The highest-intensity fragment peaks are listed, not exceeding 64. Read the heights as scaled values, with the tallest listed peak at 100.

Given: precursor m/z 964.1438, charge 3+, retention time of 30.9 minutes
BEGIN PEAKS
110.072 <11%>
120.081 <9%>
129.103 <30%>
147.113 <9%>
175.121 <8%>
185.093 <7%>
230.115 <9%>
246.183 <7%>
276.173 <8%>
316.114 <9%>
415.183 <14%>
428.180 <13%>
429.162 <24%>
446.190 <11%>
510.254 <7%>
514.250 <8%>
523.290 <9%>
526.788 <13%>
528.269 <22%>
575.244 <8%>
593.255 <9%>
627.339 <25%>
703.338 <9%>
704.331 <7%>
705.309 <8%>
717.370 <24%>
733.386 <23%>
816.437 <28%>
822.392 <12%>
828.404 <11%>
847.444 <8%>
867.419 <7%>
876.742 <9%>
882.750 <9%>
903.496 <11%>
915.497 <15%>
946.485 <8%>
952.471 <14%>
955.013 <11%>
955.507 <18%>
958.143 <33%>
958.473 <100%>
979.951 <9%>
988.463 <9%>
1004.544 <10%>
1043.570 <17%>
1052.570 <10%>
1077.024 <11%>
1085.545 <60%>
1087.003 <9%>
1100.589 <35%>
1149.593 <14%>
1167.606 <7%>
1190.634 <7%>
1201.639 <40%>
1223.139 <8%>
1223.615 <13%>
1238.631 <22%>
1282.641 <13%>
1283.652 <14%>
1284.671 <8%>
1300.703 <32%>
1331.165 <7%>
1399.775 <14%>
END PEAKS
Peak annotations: 147.11 y1, 246.18 y2, 523.29 y4, 717.37 y6, 816.44 y7, 915.50 y8, 1052.57 y9, 526.79 y9++, 1238.63 y11, 733.39 y13++, 847.44 y15++, 1085.55 y19++, 1149.59 y20++, 1223.14 y21++, 1331.17 y23++, 230.12 b2, 446.19 b4, 593.26 b5, 988.46 b17++, 129.10 y1-H2O, 1077.02 y19-NH3++, 428.18 b4-H2O, 429.16 b4-NH3, 575.24 b5-H2O, 703.34 b6-H2O, 704.33 b6-NH3, 979.95 b17-NH3++, 958.14 p-H2O+++, 958.47 p-NH3+++, 185.09 internal PS, 276.17 internal FK, 705.31 internal PSEYLD, 110.07 immonium H, 120.08 immonium F
Putative peptide: QTTDFKPSEYLDNIGEHVVGHNYVK
Conf.: firm
Other contenders: -
Formula: C129H192N34O42
Calculated monoisotopic mass: 2889.3933 Da
Precursor error: +5.6 ppm
Explained intensity: 58%
Cleavages seen: 14 of 24
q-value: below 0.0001
Organism: Methanococcus maripaludis
Precursor neutral mass: 2889.410 Da
Residues whose order the peaks leave open: Q1-T2, T3-D4, P7-Y10, L11-D12, N13-I14, G15-E16, G20-H21, N22-Y23
Probable co-eluting peptide: TTIDTLDYTGISLNQGSK, 2+, precursor 963.99. Ions: 903.50 y9, 1004.54 y10, 1167.61 y11, 1282.64 y12

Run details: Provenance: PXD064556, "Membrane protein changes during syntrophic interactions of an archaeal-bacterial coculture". Organisms in this study: Nitratidesulfovibrio vulgaris str. Hildenborough and Methanococcus maripaludis S2. Sample details: material: whole cells; medium: CCMA medium, anaerobic, 37 °C; time: stationary phase. Digestion of the proteins employed trypsin. Instrument: Orbitrap Exploris 480, HCD.